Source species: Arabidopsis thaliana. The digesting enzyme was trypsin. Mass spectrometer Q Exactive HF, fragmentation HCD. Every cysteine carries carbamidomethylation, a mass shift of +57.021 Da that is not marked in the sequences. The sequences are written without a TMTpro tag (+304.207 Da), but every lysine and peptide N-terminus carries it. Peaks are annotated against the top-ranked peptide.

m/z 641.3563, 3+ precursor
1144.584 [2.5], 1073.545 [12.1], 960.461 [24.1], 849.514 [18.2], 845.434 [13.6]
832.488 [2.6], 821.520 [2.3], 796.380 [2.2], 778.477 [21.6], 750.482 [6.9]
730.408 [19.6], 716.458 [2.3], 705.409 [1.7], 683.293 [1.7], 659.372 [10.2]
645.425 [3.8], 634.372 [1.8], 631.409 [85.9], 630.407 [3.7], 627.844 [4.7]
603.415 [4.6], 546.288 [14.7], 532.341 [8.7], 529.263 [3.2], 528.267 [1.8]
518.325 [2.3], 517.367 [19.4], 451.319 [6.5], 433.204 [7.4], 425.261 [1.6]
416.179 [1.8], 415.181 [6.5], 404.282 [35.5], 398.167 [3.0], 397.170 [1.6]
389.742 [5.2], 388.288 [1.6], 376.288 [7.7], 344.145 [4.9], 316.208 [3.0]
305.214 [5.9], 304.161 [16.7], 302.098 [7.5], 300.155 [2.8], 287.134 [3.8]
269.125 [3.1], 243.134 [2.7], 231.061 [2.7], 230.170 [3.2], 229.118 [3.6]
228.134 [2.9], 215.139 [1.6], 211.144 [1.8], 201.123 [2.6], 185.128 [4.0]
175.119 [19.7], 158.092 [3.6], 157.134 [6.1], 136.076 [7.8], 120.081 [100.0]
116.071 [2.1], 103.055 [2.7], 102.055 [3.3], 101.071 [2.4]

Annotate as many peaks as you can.
| m/z | ion |
|---|---|
| 175.119 | y1+ +R |
| 304.161 | y2+ +E |
| 433.204 | y3+ +E |
| 546.288 | y4+ +L |
| 659.372 | y5+ +I |
| 730.408 | y6+ +A |
| 845.434 | y7+ +D |
| 960.461 | y8+ +D |
| 1073.545 | y9+ +I |
| 1144.584 | y10+ +A |
| 404.282 | b1+ +V |
| 517.367 | b2+ +L |
| 631.409 | b3+ +N |
| 778.477 | b4+ +F |
| 849.514 | b5+ +A |
| 158.092 | y1-NH3+ |
| 287.134 | y2-NH3+ |
| 416.179 | y3-NH3+ |
| 529.263 | y4-NH3+ |
| 832.488 | b5-NH3+ |
| 376.288 | a1+ |
| 603.415 | a3+ |
| 750.482 | a4+ |
| 821.520 | a5+ |
| 157.134 | int. AI-CO |
| 185.128 | int. AI |
| 201.123 | int. ID-CO |
| 215.139 | int. LE-CO |
| 228.134 | int. LN |
| 229.118 | int. ID |
| 231.061 | int. DD |
| 243.134 | int. LE |
| 300.155 | int. AID |
| 302.098 | int. DDA |
| 344.145 | int. IDD |
| 415.181 | int. AIDD |
| 102.055 | E immonium |
| 120.081 | F immonium |
| 305.214 | tag ion |

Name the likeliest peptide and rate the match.
1. VLNFAIDDAILEER, 99%

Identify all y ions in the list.
y1, y2, y3, y4, y5, y6, y7, y8, y9 and y10.

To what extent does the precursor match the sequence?
Calculated m/z: 641.3567; error: -0.6 ppm.

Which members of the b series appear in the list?
b1, b2, b3, b4 and b5.

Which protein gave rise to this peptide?
Adenylate kinase 4 (ADK1, O82514), residues 143 to 156; it is shared, with other genes numbering 2.